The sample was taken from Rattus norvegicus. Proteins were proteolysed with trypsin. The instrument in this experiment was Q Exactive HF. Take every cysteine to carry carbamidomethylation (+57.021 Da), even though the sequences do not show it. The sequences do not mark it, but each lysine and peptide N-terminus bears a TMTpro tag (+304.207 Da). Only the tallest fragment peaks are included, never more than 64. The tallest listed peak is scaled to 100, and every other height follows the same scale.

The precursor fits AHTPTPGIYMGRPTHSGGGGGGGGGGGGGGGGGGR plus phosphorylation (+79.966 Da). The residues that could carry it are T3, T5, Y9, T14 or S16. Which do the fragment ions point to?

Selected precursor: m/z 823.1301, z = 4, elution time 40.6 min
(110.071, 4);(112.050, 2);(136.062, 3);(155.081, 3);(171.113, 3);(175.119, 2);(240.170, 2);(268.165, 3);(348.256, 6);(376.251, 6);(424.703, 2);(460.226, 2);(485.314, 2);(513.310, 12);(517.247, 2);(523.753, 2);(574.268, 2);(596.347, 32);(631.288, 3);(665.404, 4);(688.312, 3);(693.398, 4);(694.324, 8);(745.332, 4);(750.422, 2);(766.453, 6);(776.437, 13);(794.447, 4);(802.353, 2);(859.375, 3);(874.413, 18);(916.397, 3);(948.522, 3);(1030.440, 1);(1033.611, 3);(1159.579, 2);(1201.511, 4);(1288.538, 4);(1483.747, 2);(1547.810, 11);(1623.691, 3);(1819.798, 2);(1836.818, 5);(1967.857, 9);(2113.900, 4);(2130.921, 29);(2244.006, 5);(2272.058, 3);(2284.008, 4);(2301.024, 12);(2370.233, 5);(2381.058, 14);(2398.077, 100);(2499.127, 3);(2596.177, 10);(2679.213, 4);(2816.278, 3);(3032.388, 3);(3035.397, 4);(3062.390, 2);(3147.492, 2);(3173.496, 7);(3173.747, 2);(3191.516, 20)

b3+ at 694.324, y31+ at 2499.127 and y32+ at 2596.177 will fit T3 but will not fit T5. The modification must be on T3, not on Y9, to fit y27+ at 2130.921, y29+ at 2301.024 and y30+ at 2398.077. y27+ at 2130.921, y29+ at 2301.024 and y30+ at 2398.077 can be matched with the modification on T3, but not with it on T14. The peptide is AHT[+79.9663]PTPGIYMGRPTHSGGGGGGGGGGGGGGGGGGR, with the modification on T3.

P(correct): 0.99
Explained peaks: 175.119 y1+, 460.226 y6+, 517.247 y7+, 574.268 y8+, 631.288 y9+, 688.312 y10+, 745.332 y11+, 802.353 y12+, 859.375 y13+, 916.397 y14+, 1030.440 y16+, 1201.511 y19+, 1288.538 y20+, 1623.691 y23+, 1836.818 y25+, 1967.857 y26+, 2130.921 y27+, 2244.006 y28+, 2301.024 y29+, 2398.077 y30+, 2499.127 y31+, 2596.177 y32+, 376.251 b1+, 513.310 b2+, 694.324 b3+, 523.753 b7++, 1159.579 b8+, 1819.798 y25-NH3+, 2113.900 y27-NH3+, 2284.008 y29-NH3+, 2381.058 y30-NH3+, 2679.213 y33-H3PO4+, 2816.278 y34-H3PO4+, 596.347 b3-H3PO4+, 693.398 b4-H3PO4+, 794.447 b5-H3PO4+, 874.413 b5-H2O+, 948.522 b7-H3PO4+, 348.256 a1+, 485.314 a2+, 155.081 int PG, 171.113 int GI, 268.165 int PGI, 110.071 imm. H